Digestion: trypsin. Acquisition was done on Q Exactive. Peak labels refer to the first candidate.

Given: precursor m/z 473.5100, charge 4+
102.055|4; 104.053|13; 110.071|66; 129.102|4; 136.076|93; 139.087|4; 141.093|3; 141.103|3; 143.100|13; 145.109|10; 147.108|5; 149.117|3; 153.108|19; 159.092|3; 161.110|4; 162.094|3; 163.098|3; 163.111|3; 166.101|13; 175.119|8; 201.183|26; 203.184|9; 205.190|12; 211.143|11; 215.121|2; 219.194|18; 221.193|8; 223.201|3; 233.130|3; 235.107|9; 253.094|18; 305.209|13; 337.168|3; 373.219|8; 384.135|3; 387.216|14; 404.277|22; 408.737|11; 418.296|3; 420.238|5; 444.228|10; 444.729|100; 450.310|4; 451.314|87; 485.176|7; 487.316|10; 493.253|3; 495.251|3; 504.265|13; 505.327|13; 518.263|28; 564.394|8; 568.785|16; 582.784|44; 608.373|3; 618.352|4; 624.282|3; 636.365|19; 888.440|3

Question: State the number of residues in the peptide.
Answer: 10 residues long.

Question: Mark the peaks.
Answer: imm. E at 102.055 | imm. M at 104.053 | imm. H at 110.071 | imm. Y at 136.076 | internal HD at 253.094 | whole tag at 305.209 | b4++ at 387.216 | b1 at 404.277 | y4-NH3++ at 420.238 | b5++ at 444.729 | y1 at 451.314 | internal TMHD at 485.176 | b2-H2O at 487.316 | b2 at 505.327 | b6++ at 518.263 | y2 at 564.394 | b7++ at 582.784 | a3 at 608.373 | b3-H2O at 618.352 | b3 at 636.365 | b5 at 888.440

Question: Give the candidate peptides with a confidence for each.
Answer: [iTRAQ8plex]-VTMHDFEYLK[iTRAQ8plex], 0.99